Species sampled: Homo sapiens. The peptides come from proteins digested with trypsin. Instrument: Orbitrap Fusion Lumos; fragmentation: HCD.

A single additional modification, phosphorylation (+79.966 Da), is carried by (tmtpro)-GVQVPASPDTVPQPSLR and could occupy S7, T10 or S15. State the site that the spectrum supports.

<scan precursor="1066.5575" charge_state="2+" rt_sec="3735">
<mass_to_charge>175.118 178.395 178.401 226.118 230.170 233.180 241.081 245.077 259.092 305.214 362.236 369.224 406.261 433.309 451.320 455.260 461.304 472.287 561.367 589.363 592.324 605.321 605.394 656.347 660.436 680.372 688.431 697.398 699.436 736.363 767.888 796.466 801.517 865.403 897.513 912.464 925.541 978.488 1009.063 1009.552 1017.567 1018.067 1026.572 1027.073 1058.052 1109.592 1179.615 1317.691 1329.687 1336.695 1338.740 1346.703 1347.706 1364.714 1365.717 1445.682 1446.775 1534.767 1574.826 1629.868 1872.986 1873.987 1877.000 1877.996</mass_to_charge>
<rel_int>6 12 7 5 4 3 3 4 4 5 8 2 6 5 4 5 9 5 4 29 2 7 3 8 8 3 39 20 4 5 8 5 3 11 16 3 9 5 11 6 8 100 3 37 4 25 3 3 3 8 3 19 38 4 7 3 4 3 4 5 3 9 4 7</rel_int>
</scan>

S7 fits y8 at 897.513 and y10 at 1109.592; the alternative, T10, fails to. The observation of y6 at 697.398, y8 at 897.513 and y10 at 1109.592 is consistent with S7 and inconsistent with S15. Result: site S7, (tmtpro)-GVQVPAS(ph)PDTVPQPSLR.

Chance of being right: 99%
Fragment ions:
688.431  b4
589.363  b3
1109.592  y10
697.398  y6
1346.703  y13-H3PO4
897.513  y8
925.541  b7-H3PO4
461.304  b2
1017.567  parent-H3PO4++
660.436  a4
362.236  b1
175.118  y1
305.214  whole tag
796.466  y7
472.287  y4
455.260  y4-NH3
433.309  a2
1058.052  parent-NH3++
561.367  a3
680.372  y6-NH3